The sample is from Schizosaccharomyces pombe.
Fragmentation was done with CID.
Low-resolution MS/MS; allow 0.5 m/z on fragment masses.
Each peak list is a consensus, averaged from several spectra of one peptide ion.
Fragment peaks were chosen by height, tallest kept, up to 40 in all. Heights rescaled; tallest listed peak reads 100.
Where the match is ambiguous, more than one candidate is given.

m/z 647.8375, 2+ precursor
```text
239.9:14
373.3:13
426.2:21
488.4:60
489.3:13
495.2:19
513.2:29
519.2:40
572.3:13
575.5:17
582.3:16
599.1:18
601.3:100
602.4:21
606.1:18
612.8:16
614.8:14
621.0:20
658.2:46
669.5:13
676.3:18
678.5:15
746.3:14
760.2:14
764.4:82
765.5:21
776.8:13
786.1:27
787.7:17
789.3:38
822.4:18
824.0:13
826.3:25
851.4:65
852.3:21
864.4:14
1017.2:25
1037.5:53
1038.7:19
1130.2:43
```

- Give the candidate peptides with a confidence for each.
  EQWSYLDILK
Confidence: firm, 99%
Could also be: none

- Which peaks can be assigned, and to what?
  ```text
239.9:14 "?"
373.3:13 "y3"
426.2:21 "b3-H2O or y7^2+"
488.4:60 "y4"
489.3:13 "y4 isotope"
495.2:19 "?"
513.2:29 "b4-H2O"
519.2:40 "y8^2+"
572.3:13 "?"
575.5:17 "?"
582.3:16 "?"
599.1:18 "?"
601.3:100 "y5"
602.4:21 "y5 isotope"
606.1:18 "?"
612.8:16 "?"
614.8:14 "?"
621.0:20 "?"
658.2:46 "?"
669.5:13 "?"
676.3:18 "b5-H2O"
678.5:15 "?"
746.3:14 "?"
760.2:14 "?"
764.4:82 "y6"
765.5:21 "y6 isotope"
776.8:13 "?"
786.1:27 "?"
787.7:17 "?"
789.3:38 "b6-H2O"
822.4:18 "?"
824.0:13 "?"
826.3:25 "?"
851.4:65 "y7"
852.3:21 "y7 isotope"
864.4:14 "?"
1017.2:25 "?"
1037.5:53 "y8"
1038.7:19 "y8 isotope"
1130.2:43 "?"
```